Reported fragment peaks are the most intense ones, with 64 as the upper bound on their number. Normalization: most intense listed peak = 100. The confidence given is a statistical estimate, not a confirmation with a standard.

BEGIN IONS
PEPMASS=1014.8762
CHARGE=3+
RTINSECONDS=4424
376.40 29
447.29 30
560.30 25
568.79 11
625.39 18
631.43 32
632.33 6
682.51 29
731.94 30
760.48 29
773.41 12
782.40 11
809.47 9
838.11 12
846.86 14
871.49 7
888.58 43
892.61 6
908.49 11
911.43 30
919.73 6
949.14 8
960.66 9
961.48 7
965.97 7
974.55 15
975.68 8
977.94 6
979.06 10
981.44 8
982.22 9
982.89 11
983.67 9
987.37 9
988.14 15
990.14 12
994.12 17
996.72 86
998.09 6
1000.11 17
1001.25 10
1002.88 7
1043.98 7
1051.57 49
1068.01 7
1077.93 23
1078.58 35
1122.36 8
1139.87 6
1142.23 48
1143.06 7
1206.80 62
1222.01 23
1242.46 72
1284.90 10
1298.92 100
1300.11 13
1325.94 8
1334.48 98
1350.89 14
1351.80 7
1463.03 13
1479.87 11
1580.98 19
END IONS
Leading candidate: [TMT6plex]-HHAAYVNNLNVTEEK[Acetyl]YQEALAK[TMT6plex]
Est. probability: 99%
Modifications: a TMT 6/10/11-plex tag on the N-terminus, acetylation on K15 and a TMT 6/10/11-plex tag on K22 | Formula: C130[13C]8H214N34[15N]2O41 | Calculated monoisotopic mass: 3041.5976 Da | Mass error: +3.0 ppm | Intensity explained: 73% | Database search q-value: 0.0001 | Protein match: Superoxide dismutase [Mn], mitochondrial (SOD2, P04179) | Protein positions: 54-75 | Observed mass: 3041.607 Da | Order not shown by the fragments: H1-Y5
Fragment annotation: 376.40 y1, 447.29 y2, 560.30 y3, 568.79 b8²⁺, 625.39 b9²⁺, 631.43 y4, 632.33 y4+i, 682.51 b10²⁺, 731.94 b11²⁺, 760.48 y5, 773.41 b12-H2O²⁺, 809.47 b5, 838.11 b13-H2O²⁺, 846.86 b13²⁺, 871.49 y6-NH3, 888.58 y6, 908.49 b6, 911.43 b14²⁺, 996.72 b15²⁺, 1051.57 y7, 1068.01 y16²⁺, 1077.93 b16²⁺, 1142.23 b17²⁺, 1206.80 b18²⁺, 1242.46 b19²⁺, 1298.92 b20²⁺, 1334.48 b21²⁺, 1350.89 y9, 1351.80 y9+i, 1479.87 y10, 1580.98 y11

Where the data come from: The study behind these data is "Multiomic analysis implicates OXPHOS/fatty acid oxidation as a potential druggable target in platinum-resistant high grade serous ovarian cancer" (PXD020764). The sample derives from Homo sapiens. The sample: material: cells; health: high grade serous ovarian cancer; extract: acetyl-lysine peptide enrichment (acetylome); multiplexed conditions: cell line pairs (platinum-sensitive and resistant), carboplatin 8 h, 24 h or vehicle, plus bridge channel. Protease used: trypsin. Instrument = Orbitrap Fusion; fragmentation = CID. Fragment tolerance: 0.5 m/z.